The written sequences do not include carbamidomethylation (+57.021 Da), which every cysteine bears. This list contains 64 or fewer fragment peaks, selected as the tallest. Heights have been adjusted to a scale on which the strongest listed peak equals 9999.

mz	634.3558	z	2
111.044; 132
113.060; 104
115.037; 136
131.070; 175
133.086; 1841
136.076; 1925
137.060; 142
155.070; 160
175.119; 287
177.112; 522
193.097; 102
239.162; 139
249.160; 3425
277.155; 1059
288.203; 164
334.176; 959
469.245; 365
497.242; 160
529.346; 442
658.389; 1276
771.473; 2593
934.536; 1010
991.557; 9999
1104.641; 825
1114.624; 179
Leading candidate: YLGYLEQLLR
Estimated probability: 99%
Modified residues: none
Molecular formula: C60H94N14O16
Monoisotopic mass: 1266.6972 Da
Precursor error: -0.1 ppm
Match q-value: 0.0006
Protein's organism: Bos taurus
Stretches of unproven order: Q7-L8
Fragment annotation: imm(Y) (136.076) | y1 (175.119) | a2 (249.160) | b2 (277.155) | y2 (288.203) | b3 (334.176) | a4 (469.245) | b4 (497.242) | y4 (529.346) | y5 (658.389) | y6 (771.473) | y7 (934.536) | y8 (991.557) | y9 (1104.641)

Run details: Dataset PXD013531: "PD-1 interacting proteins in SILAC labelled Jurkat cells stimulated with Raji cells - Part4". This one is from Homo sapiens. Conditions of this sample: strain: Jurkat T cells with heavy-labelled Raji B cells; material: PD-1-OST affinity-purified complexes from cell lysate; extract: Strep-Tactin affinity purification. Proteins were proteolysed with trypsin. Instrument: Orbitrap Fusion Lumos. Note that fragments of known charge are reported as if singly charged.